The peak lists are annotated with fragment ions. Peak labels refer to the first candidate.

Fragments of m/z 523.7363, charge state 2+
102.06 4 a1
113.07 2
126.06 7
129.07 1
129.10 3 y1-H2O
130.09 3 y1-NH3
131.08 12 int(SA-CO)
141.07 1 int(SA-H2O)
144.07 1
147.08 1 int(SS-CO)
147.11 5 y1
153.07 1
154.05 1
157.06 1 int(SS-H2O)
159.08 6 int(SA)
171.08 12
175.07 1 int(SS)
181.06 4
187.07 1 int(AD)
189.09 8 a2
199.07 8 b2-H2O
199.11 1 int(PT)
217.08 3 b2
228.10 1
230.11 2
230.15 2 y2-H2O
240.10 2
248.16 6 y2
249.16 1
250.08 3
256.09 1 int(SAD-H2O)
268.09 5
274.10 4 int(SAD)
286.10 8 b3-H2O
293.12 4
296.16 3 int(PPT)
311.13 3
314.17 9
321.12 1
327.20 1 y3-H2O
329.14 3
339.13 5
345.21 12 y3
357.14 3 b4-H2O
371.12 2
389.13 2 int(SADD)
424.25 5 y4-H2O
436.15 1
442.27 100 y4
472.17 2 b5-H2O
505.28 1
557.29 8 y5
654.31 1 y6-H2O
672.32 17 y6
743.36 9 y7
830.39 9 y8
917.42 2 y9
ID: ESSADDPPTK (99%)
Theoretical neutral mass: 1045.4564 Da
Bonds covered: 9 of 9
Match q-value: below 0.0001
Residues whose order the peaks leave open: none

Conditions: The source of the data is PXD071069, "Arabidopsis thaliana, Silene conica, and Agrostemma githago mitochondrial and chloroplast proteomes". The study asks how loss of mitochondrial tRNA and ribosomal protein genes has reshaped the mitochondrial translation machinery, by comparing proteomes of purified mitochondria, purified chloroplasts and total leaf tissue across flowering plants with different mitochondrial gene content. Two biological replicates were taken per species and sample type. This subset holds the Arabidopsis thaliana purified chloroplast replicates. Enzymatic digestion was performed using trypsin. Spectra from Q Exactive HF, fragmentation method HCD.